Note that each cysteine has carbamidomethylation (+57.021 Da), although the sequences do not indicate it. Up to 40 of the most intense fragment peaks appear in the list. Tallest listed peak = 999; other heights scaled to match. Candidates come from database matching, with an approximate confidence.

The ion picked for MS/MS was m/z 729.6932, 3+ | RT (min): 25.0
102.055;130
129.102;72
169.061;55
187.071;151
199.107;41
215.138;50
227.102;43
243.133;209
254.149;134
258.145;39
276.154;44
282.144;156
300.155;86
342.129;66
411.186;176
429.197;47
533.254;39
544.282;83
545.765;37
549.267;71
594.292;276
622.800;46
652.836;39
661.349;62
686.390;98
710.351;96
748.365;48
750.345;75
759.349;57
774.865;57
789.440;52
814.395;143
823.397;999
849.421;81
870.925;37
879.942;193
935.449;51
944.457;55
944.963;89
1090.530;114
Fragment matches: {"276.154": "y2", "533.254": "y4", "661.349": "y5", "789.440": "y6", "652.836": "y10++", "710.351": "y11++", "774.865": "y12++", "823.397": "y13++", "879.942": "y14++", "944.457": "y15++", "187.071": "b2", "300.155": "b3", "429.197": "b4", "129.102": "y1-H2O", "258.145": "y2-H2O", "814.395": "y13-H2O++", "935.449": "y15-H2O++", "169.061": "b2-H2O", "282.144": "b3-H2O", "411.186": "b4-H2O", "102.055": "a1", "199.107": "internal PE-CO", "215.138": "internal LE-CO", "227.102": "internal PE", "243.133": "internal LE", "342.129": "internal PED", "944.963": "y15++ M+1"}
Candidate: EGLELPEDEEEKKKQEEK [99%]
Elemental formula: C92H151N23O38 | Error: -0.6 ppm | Share of listed intensity explained: 74% | Order not shown by the fragments: E1-G2, E9-K12, Q15-E16, E17-K18

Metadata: Species: Homo sapiens. Sample conditions: treatment: untreated. Proteolytic enzyme: trypsin. Data were collected with HCD fragmentation on Orbitrap Exploris 240.